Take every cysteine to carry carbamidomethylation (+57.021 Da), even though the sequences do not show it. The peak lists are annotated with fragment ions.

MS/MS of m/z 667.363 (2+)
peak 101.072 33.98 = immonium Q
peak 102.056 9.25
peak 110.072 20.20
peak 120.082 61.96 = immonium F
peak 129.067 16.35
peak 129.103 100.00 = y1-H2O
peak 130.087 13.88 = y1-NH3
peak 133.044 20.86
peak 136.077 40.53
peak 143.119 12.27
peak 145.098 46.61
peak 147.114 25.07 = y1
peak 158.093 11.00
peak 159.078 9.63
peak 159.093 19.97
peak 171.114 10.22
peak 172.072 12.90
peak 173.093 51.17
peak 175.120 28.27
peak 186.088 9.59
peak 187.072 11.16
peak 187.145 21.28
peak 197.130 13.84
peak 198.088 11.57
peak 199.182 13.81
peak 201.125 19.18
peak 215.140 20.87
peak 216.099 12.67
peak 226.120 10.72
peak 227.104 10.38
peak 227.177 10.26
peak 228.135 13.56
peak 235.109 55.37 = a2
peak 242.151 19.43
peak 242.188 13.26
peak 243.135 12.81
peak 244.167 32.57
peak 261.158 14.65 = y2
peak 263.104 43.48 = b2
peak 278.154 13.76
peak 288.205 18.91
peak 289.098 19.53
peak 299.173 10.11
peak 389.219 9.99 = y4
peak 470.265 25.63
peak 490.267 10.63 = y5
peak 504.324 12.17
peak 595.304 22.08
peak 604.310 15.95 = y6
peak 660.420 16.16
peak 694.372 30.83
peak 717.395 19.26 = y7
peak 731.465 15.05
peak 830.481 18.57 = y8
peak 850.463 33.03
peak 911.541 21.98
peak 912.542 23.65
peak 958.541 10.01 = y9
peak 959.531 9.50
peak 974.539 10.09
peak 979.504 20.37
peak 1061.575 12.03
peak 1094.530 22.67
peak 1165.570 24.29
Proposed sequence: DFIQLINTGANK, probability 99%
Modifications: none
Calculated monoisotopic mass: 1332.7038 Da
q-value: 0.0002
Species: Candida albicans
Neutral mass: 1332.711 Da

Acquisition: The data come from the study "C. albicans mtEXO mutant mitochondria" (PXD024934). The material is from Candida albicans. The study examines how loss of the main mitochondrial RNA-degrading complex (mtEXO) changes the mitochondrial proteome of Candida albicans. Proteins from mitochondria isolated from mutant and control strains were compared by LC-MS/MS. Cleaved with trypsin. Instrument = LTQ Orbitrap Elite; fragmentation = HCD.